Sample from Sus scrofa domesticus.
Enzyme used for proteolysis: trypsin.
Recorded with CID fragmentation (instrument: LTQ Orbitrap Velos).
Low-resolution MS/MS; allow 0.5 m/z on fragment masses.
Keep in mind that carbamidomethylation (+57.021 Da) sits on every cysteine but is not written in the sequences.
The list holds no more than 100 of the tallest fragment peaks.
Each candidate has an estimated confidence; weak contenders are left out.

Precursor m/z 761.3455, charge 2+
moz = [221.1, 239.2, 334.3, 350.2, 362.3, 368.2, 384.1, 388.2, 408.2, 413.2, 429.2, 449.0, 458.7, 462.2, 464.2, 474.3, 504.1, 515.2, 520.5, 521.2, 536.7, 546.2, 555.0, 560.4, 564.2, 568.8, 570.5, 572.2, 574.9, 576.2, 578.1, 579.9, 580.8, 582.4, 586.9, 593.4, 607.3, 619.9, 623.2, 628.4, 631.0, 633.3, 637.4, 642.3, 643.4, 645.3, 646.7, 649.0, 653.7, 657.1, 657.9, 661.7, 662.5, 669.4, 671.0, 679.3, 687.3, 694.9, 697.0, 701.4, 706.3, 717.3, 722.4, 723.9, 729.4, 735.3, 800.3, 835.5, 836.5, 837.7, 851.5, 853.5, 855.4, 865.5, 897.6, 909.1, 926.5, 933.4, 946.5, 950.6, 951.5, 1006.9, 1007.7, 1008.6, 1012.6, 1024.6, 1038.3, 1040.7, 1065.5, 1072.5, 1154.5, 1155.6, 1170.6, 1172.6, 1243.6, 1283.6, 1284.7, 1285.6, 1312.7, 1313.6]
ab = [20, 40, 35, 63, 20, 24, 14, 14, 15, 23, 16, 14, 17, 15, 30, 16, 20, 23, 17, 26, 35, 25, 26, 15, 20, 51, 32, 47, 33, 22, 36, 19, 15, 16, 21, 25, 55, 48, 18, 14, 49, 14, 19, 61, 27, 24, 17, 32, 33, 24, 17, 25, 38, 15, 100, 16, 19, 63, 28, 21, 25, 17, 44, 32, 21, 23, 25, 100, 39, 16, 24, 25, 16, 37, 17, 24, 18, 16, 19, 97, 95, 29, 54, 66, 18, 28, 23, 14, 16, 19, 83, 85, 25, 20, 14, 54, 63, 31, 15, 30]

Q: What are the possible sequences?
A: VLHQEDLDGFEGY
Estimated probability: 99%

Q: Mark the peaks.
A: 221.1 -> y2-H2O+ | 239.2 -> y2+ | 350.2 -> b3+ | 368.2 -> y3+ | 515.2 -> y4+ | 572.2 -> y5+ | 607.3 -> b5+ | 671.0 -> b12++ | 687.3 -> y6+ | 722.4 -> b6+ | 800.3 -> y7+ | 835.5 -> b7+ | 836.5 -> b7+ iso1 | 933.4 -> b8-NH3+ | 950.6 -> b8+ | 1007.7 -> b9+ | 1154.5 -> b10+ | 1172.6 -> y10+ | 1283.6 -> b11+

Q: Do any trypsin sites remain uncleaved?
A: It has none.

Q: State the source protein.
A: Lysozyme like 6 (LYZL6, A0A8D0MBH6), residues 30 to 42.

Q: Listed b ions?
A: b3, b5, b6, b7, b8, b9, b10, b11 and b12.

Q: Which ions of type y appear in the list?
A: y2, y3, y4, y5, y6, y7 and y10.